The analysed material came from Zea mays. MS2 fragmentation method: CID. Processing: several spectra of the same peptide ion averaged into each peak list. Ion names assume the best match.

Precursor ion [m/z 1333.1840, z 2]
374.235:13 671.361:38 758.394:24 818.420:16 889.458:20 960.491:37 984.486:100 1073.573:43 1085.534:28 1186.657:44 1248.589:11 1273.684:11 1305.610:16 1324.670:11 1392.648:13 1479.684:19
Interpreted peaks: y4 374.235 | y7 671.361 | y8 758.394 | y10 984.486 | y11 1085.534 | y12 1248.589 | y13 1305.610 | y14 1392.648 | y15 1479.684 | b7 818.420 | b8 889.458 | b9 960.491 | b10 1073.573 | b11 1186.657 | b12 1273.684
Best candidate: AVELLYEAALISSGYTPESPAELGGK
Certainty: 0.99
Elemental formula: C120H189N27O41; Monoisotopic mass: 2664.3534 Da; Share of listed intensity explained: 98%